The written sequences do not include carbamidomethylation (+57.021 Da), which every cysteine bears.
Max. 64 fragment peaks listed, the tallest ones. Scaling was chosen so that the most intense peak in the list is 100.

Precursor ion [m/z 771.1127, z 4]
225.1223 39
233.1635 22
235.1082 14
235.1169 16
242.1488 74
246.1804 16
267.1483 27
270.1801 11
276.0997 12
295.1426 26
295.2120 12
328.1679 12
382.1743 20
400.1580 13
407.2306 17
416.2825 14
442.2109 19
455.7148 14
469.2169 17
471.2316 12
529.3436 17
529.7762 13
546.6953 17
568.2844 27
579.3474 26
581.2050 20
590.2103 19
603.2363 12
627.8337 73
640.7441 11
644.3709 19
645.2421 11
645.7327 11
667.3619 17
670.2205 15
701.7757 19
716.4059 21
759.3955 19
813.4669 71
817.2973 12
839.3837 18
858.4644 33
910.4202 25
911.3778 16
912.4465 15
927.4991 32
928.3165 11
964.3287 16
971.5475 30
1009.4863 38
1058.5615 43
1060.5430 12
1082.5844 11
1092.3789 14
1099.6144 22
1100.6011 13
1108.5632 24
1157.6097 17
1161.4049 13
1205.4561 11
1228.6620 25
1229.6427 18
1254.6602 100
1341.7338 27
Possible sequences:
1. LQCDQHEFM[Oxidation]QSFFLPVMNPHYAVVK [99%]
Modified residues: oxidation on M9
Chemical formula: C140H205N35O38S3
Monoisotopic mass: 3080.4347 Da
Mass error: -4.2 ppm
Cleavages seen: 11 of 24
Source protein: Rhamnogalacturonan lyase domain-containing protein (NITMOv2_3655, A0A0K2GHF5)
Measured neutral mass: 3080.422 Da
Order not fixed by the main ion series: L1-Q2, C3-M9, Q10-L14, A22-V23, V24-K25
Ion assignments:
225.12 → b2-NH3+
235.11 → internal-SF
235.12 → internal-PH
242.15 → b2+
246.18 → y2+
267.15 → internal-FF-CO
270.18 → internal-AVV
276.10 → internal-M[Oxidation]Q
295.14 → internal-FF
328.17 → internal-PVM
382.17 → internal-SFF
407.23 → y7++
416.28 → y4+
442.21 → internal-PVMN
469.22 → internal-PHYA
471.23 → internal-HYAV
529.78 → y9++
568.28 → internal-PHYAV
579.35 → y5+
603.24 → b9++
627.83 → y11++
701.78 → b11-H2O++
716.41 → y6+
927.50 → y8+
1157.61 → y10+
1205.46 → b9+
1254.66 → y11+

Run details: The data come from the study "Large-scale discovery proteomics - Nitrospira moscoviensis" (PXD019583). The sample was prepared from Nitrospira moscoviensis. Sample details: run type: fraction series; strain: M-1; genome: NZ_CP011801.1; material: cells; medium: NOB mineral salts medium with nitrite; setting: membrane bioreactor, steady state; extract: soluble protein fraction, high pH reversed-phase fractionated; fraction: high pH fraction 8. Proteolysis: trypsin. The mass spectrometer used for acquisition was Q Exactive.